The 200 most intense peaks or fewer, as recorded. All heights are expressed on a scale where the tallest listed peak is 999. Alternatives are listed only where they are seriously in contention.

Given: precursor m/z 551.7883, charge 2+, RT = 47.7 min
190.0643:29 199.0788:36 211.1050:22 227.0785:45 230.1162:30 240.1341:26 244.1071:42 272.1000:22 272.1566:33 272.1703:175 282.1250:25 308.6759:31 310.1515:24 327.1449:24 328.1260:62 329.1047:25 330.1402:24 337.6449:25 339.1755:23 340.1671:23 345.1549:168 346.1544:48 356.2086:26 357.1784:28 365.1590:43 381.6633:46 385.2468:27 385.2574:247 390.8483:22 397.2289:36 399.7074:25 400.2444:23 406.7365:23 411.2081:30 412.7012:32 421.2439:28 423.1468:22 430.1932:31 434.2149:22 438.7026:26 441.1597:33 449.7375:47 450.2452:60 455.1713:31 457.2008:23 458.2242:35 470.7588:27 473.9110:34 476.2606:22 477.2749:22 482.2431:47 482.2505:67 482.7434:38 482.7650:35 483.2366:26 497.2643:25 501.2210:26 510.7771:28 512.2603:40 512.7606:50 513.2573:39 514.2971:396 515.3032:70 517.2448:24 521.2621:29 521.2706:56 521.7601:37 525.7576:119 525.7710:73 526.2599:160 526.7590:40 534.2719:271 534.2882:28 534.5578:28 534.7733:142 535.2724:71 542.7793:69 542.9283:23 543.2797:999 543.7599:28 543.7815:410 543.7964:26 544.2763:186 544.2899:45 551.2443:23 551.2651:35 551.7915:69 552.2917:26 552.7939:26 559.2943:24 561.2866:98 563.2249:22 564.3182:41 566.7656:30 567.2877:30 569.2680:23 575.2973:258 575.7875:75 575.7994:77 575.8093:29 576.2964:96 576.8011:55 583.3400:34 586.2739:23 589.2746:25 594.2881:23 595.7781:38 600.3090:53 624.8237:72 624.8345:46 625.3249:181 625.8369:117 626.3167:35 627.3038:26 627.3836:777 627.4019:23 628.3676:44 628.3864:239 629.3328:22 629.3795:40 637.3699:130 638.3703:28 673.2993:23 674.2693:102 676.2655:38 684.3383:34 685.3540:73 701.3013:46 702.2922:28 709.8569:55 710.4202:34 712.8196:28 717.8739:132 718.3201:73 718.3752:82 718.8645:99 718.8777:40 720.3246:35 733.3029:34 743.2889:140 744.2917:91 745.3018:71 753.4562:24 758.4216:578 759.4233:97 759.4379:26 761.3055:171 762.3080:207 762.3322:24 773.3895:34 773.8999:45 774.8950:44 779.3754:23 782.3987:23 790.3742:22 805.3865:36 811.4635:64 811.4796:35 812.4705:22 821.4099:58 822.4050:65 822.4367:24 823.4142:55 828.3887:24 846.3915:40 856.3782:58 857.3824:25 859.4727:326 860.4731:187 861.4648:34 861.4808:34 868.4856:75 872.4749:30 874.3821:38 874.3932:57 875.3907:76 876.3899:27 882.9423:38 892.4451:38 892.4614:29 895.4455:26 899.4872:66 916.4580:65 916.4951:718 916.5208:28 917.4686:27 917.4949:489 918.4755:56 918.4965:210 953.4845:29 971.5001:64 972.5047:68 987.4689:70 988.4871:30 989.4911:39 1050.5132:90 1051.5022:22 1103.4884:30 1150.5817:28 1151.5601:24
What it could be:
1) WGTMIEIPR [99%]
Modified residues: none
Molecular formula: C50H79N13O13S
Matched intensity: 44%
Bonds covered: 7 of 8
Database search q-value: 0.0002
Precursor neutral mass: 1101.562 Da
Interpreted peaks:
- y(2), 272.1703
- y(3), 385.2574
- y(4), 514.2971
- y(5), 627.3836
- y(6), 758.4216
- y(7), 859.4727
- y(8), 916.4951
- b(2), 244.1071
- b(3), 345.1549
- b(5), 589.2746
- b(6), 718.3201
- y(4)-NH3, 497.2643
- y(8)-H2O^2, 449.7375
- b(3)-H2O, 327.1449
- a(5), 561.2866
- precursor-H2O^2, 542.7793
- precursor-NH3^2, 543.2797
- precursor^2, 551.7915
- y(4) iso1, 515.3032
- precursor-NH3^2 iso1, 543.7815
- precursor^2 iso1, 552.2917
- precursor^2 iso2, 552.7939
- y(5) iso1, 628.3864
- y(6) iso1, 759.4233
- y(7) iso1, 860.4731
- y(7) iso2, 861.4808
- y(8) iso1, 917.4949
- y(8) iso2, 918.4965

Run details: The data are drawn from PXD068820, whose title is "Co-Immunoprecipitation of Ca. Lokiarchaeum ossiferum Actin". Taxon: Candidatus Lokiarchaeum ossiferum. The sample: material: formaldehyde-crosslinked cell lysate; treatment: IgG beads (control); extract: immunoprecipitation, on-bead digest. Proteolysis was carried out with trypsin. The instrument was timsTOF HT.